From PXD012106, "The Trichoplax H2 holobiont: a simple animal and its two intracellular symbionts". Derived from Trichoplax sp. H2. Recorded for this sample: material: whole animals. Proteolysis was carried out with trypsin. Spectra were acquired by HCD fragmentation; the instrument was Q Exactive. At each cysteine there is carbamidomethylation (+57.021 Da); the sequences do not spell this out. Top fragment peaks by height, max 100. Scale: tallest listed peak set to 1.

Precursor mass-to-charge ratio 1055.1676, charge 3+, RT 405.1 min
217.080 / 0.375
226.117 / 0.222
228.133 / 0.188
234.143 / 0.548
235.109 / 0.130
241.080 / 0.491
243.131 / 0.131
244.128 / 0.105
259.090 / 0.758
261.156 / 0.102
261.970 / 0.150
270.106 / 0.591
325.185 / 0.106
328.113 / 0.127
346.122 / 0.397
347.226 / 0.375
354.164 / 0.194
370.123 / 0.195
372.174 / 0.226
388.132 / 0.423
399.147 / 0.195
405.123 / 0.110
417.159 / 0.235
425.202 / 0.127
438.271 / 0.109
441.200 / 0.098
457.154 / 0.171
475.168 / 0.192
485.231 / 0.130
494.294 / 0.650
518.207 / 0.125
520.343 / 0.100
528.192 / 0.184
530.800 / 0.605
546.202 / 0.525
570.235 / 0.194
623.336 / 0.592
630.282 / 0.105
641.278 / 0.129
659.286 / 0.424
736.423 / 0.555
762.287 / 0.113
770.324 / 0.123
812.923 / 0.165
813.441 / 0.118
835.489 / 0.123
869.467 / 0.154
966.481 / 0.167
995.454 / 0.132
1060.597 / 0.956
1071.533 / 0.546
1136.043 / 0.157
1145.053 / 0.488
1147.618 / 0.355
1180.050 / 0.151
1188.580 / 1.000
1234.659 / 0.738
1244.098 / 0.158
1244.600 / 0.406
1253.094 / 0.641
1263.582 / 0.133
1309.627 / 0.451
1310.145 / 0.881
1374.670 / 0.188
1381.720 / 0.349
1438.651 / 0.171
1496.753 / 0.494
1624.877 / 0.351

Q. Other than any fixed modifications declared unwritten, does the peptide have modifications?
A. No, nothing to report.

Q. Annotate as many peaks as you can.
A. internal-SE (217.080), internal-PQ (226.117), internal-QV (228.133), y2 (234.143), internal-EE-18 (241.080), internal-EL (243.131), internal-KD (244.128), internal-EE (259.090), internal-FL (261.156), b3-18 (270.106), internal-PQV (325.185), internal-SEE-18 (328.113), internal-SEE (346.122), y3 (347.226), internal-EEL-18 (354.164), internal-EEE-18 (370.123), internal-EEL (372.174), internal-EEE (388.132), b4-18 (399.147), internal-SSDD (405.123), b4 (417.159), internal-PQVI (438.271), internal-SEEE (475.168), y4 (494.294), a5 (518.207), b5-18 (528.192), y9^2 (530.800), b5 (546.202), y5 (623.336), b6-18 (641.278), b6 (659.286), y6 (736.423), b7-18 (770.324), y14^2 (812.923), y7 (835.489), y15^2 (869.467), y9 (1060.597), y19^2 (1071.533), y20-18^2 (1136.043), y20^2 (1145.053), y10 (1147.618), y21-17^2 (1180.050), y21^2 (1188.580), y11 (1234.659), y22-18^2 (1244.098), y22-17^2 (1244.600), y22^2 (1253.094), y23^2 (1309.627), y12 (1381.720), y13 (1496.753)

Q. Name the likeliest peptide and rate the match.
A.
1. ASEEELESFSSDDIKDFSSPQVIEFLSK | 99%